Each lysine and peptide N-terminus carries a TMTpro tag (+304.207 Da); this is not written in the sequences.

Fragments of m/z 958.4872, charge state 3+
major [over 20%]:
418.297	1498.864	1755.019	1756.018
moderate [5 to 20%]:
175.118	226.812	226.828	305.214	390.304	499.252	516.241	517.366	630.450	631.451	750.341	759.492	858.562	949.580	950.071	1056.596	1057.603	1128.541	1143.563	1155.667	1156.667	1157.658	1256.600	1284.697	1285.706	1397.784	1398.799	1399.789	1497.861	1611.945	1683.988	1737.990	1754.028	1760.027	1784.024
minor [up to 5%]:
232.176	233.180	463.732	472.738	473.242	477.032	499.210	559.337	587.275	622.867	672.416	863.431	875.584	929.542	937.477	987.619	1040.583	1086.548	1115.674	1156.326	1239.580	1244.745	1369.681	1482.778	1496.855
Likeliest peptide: M[Oxidation]IDYTAAGFTLLQGAHLYAPEDR
Confidence: very likely
Could also be: -
Mods: oxidation on M1; Formula: C123[13C]7H198N30[15N]2O39S; Precursor error: +0.3 ppm; Matched intensity: 11%; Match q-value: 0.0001; Precursor neutral mass: 2872.440 Da
Annotated peaks:
175.118 y1
305.214 whole tag
499.210 y4-NH3
516.241 y4
587.275 y5
750.341 y6
863.431 y7
1086.548 b7
1128.541 y10
1143.563 b8
1239.580 y11-NH3
1256.600 y11
1369.681 y12
1482.778 y13

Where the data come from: The protease here was trypsin. For these measurements the instrument was Orbitrap Fusion Lumos.